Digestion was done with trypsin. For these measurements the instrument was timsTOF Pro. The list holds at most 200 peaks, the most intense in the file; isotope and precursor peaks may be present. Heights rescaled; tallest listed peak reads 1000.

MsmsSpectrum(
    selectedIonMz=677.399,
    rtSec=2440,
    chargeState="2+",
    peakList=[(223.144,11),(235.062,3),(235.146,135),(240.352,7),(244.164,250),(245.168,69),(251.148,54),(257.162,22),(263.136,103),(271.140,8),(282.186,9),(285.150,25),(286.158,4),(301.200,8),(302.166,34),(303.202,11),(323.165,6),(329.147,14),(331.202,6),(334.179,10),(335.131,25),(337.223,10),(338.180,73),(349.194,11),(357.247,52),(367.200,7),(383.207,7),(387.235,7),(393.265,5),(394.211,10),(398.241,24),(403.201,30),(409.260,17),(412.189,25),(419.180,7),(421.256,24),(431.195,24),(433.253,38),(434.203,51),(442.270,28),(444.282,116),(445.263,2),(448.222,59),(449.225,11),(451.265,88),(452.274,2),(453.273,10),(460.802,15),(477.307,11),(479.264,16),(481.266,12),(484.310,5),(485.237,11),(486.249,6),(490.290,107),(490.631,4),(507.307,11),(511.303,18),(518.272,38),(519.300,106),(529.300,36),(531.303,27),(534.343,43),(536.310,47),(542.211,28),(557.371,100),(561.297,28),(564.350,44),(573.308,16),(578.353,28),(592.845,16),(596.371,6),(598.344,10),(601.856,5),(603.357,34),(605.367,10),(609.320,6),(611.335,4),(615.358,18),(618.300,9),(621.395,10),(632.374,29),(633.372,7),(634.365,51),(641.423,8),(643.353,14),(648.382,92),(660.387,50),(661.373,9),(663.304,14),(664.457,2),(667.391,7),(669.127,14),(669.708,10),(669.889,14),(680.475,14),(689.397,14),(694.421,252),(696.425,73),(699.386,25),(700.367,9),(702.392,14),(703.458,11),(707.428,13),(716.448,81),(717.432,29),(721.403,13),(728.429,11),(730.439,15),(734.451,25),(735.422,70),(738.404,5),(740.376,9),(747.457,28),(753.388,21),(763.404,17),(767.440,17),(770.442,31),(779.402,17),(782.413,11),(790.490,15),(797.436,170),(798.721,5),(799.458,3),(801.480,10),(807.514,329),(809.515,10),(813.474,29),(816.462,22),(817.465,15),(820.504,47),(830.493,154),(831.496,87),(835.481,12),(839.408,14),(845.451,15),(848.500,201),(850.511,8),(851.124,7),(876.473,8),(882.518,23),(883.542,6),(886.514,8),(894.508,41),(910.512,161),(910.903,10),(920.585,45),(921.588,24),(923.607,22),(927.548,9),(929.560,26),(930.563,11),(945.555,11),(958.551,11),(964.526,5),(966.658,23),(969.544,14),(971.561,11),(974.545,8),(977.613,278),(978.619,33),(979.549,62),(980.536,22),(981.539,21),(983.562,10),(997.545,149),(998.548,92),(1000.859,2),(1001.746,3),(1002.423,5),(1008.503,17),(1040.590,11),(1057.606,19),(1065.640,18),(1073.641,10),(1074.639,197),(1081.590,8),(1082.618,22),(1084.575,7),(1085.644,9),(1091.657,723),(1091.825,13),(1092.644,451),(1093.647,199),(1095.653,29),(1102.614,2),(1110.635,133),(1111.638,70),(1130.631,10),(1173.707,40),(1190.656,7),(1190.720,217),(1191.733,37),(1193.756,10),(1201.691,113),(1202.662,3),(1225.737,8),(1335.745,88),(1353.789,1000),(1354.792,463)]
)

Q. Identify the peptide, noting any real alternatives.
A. YVNGLLHLSIPK (99%)

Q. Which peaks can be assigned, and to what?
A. 1353.79 is prec, 1091.66 is y10, 1354.79 is prec isotope, 807.51 is y7, 977.61 is y9, 694.42 is y6, 244.16 is y2, 1190.72 is y11, 1074.64 is y10-NH3, 797.44 is b7, 910.51 is b8, 997.55 is b9, 235.15 is a2, 1110.64 is b10, 444.28 is y4, 263.14 is b2, 557.37 is y5, 998.55 is b9 isotope, 451.27 is int(LHLS), 338.18 is int(HLS), 1111.64 is b10 isotope, 245.17 is y2 isotope, 979.55 is b9-H2O, 251.15 is int(LH), 357.25 is y3, 434.20 is b4, 920.59 is y8, 1173.71 is y11-NH3, 1191.73 is y11 isotope, 978.62 is y9 isotope, 398.24 is int(NGLL), 421.26 is int(GLLH), 921.59 is y8 isotope, 882.52 is a8, 980.54 is b9-NH3, 981.54 is b9-NH3 isotope, 790.49 is y7-NH3, 460.80 is y8²⁺, 969.54 is a9, 643.35 is b6-NH3, 1073.64 is y10-H2O, 271.14 is int(VNG), 1190.66 is b11-NH3

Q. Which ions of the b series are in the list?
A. b2, b4, b7, b8, b9 and b10.

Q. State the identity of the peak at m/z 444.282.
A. The m/z 444.282 peak is y4, meaning the last 4 residues (SIPK), charge 1+.